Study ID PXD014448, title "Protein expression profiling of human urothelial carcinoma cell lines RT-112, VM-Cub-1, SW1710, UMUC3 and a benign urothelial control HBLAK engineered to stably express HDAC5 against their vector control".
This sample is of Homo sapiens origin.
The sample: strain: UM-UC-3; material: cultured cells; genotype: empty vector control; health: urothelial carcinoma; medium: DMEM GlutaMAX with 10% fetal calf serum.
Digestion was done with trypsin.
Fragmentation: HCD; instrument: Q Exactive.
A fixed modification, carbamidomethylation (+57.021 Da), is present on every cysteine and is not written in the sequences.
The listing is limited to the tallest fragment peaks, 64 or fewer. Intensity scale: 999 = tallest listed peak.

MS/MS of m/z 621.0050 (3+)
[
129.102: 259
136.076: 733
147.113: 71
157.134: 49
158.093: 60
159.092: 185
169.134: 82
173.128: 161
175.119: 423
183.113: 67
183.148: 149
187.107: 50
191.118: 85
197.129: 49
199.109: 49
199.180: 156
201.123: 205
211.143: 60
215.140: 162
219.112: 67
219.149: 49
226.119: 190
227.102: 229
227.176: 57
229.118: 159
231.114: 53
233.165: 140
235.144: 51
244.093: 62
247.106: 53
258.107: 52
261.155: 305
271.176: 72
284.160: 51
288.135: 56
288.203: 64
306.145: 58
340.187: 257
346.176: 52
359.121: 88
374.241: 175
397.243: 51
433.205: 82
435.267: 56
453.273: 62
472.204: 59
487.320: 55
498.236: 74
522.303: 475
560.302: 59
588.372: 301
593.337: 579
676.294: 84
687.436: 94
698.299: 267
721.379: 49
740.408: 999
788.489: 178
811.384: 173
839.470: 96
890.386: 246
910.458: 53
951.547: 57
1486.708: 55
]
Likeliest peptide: N[Deamidated]GADPELLVYTVTLINK
Posterior probability: 0.98
Modifications: deamidation on N1
Theoretical neutral mass: 1859.9880 Da
Share of listed intensity explained: 33%
Cleavages seen: 12 of 16
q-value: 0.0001
Protein: FH1/FH2 domain-containing protein 1 (FHOD1, Q9Y613)
Location: 267-283
Organism: Homo sapiens
Precursor neutral mass: 1859.993 Da
Order taken from the database: N1-A3, P5-L7
Peak identities: 147.113: y1+, 261.155: y2+, 374.241: y3+, 487.320: y4+, 588.372: y5+, 687.436: y6+, 788.489: y7+, 951.547: y8+, 244.093: b3+, 359.121: b4+, 698.299: b7+, 811.384: b8+, 910.458: b9+, 129.102: y1-H2O+, 340.187: internal PEL, 453.273: internal PELL, 136.076: imm Y